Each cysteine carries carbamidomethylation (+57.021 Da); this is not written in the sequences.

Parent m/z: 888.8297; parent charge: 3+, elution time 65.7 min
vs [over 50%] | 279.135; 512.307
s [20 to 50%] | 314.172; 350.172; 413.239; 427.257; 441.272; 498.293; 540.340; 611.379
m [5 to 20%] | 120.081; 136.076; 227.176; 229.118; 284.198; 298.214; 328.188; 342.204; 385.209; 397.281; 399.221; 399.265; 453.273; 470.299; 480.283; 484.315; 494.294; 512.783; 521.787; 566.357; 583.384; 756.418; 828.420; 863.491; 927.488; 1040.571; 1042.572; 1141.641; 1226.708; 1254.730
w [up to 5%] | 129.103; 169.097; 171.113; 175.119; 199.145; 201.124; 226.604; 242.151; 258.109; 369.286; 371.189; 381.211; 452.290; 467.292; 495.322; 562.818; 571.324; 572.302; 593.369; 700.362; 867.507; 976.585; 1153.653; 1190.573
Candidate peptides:
* RPIPSIYNTVLQELIVQQHLM[+15.9949]R - 0.90
Mass error: +3.4 ppm | Matched intensity: 14% | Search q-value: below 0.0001 | Protein: Protein THYLAKOID FORMATION 1, chloroplastic (THF1, Q9SKT0) | Protein positions: 80-101 | Species: Arabidopsis thaliana | Stretches of unproven order: R1-T9, Q12-E13, H19-M21
What each peak is:
- 136.076: immonium Y
- 175.119: y1
- 512.783: b9-H2O(2+)
- 521.787: b9(2+)
- 562.818: b10-NH3(2+)
- 571.324: b10(2+)
- 572.302: y4
- 700.362: y5
- 756.418: b13(2+)
- 828.420: y6
- 863.491: y7-CH4SO
- 927.488: y7
- 1040.571: y8
- 1042.572: b9
- 1141.641: b10
- 1153.653: y9
- 1254.730: b11

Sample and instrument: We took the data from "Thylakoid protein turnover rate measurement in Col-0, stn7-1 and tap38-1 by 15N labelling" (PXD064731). The biological source of the sample is Arabidopsis thaliana. The sample: strain: Col-0; genotype: wild type; treatment: 15N metabolic labelling. Digestion: trypsin. Recorded with HCD fragmentation (instrument: Orbitrap Exploris 240).